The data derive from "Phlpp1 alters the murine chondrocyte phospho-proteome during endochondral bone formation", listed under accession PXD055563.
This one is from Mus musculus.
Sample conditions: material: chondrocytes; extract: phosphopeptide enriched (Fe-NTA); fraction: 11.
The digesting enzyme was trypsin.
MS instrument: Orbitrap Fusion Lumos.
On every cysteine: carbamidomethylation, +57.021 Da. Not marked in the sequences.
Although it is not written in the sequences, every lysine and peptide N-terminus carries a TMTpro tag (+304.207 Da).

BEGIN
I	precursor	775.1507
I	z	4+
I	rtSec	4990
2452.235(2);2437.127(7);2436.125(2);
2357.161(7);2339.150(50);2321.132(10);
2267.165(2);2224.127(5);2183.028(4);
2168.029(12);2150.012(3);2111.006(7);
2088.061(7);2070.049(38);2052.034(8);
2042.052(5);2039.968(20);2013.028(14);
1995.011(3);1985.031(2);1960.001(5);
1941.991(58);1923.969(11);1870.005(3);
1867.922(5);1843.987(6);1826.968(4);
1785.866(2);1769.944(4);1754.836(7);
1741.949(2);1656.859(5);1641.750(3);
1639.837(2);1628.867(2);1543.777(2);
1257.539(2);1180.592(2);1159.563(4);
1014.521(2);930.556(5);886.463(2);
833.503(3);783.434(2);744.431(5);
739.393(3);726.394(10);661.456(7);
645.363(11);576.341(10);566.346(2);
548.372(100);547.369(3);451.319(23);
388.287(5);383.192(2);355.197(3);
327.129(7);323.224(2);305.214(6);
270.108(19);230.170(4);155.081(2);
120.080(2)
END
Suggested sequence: RDS(+79.97)VGGEGDREVLLGDAGPGDLPK
Est. probability: 0.99
Runners-up: nothing close
Theoretical neutral mass: 3096.5738 Da | Share of listed intensity explained: 78% | Cleavages seen: 12 of 23 | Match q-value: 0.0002 | Protein match: Acetyl-coenzyme A transporter 1 (Slc33a1, Q99J27) | Order taken from the database: R1-D2, S3-D9, R10-V12, G15-D16, G20-D21
Annotation: [(155.081, "internal GP"), (270.108, "internal PGD"), (305.214, "cleaved tag"), (327.129, "internal GPGD"), (383.192, "internal PGDL"), (451.319, "y1"), (548.372, "y2"), (576.341, "b2"), (645.363, "b3-H3PO4"), (661.456, "y3"), (744.431, "b4-H3PO4"), (833.503, "y5"), (930.556, "y6"), (1159.563, "b9-H3PO4"), (1257.539, "b9"), (1543.777, "b12-H3PO4"), (1641.750, "b12"), (1656.859, "b13-H3PO4"), (1754.836, "b13"), (1769.944, "b14-H3PO4"), (1826.968, "b15-H3PO4"), (1867.922, "b14"), (1941.991, "b16-H3PO4"), (2013.028, "b17-H3PO4"), (2039.968, "b16"), (2070.049, "b18-H3PO4"), (2111.006, "b17"), (2150.012, "b18-H2O"), (2168.029, "b18"), (2224.127, "b20-H3PO4"), (2339.150, "b21-H3PO4"), (2437.127, "b21"), (2452.235, "b22-H3PO4")]